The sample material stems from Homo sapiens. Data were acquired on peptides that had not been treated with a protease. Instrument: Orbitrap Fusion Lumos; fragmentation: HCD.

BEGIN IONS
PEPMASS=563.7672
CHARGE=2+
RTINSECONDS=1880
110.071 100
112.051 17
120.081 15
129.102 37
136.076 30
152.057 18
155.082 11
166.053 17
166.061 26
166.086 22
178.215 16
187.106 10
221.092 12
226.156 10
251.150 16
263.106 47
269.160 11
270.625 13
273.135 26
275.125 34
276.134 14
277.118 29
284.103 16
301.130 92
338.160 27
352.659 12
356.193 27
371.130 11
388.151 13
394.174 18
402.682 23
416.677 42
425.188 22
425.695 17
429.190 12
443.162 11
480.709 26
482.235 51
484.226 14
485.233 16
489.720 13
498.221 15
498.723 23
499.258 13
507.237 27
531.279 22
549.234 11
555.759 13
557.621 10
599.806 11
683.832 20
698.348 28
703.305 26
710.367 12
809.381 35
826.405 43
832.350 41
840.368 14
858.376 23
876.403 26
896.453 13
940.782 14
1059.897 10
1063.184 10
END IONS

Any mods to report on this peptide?
No, there is none to report.

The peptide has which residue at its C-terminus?
L/I = leucine or isoleucine.

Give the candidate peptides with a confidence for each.
YHQNVESHL 99%

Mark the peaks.
110.071	imm(H)
301.130	b_2
482.235	y_8^2
826.405	y_7
809.381	y_7-NH3
136.076	imm(Y)
698.348	y_6
356.193	y_3
273.135	a_2
858.376	b_7
251.150	y_2-H2O
485.233	y_4
498.221	b_8^2
840.368	b_7-H2O
429.190	b_3
269.160	y_2

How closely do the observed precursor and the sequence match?
m/z calculated: 563.7674. Resulting error: -0.4 ppm.

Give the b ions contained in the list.
b2, b3, b7 and b8.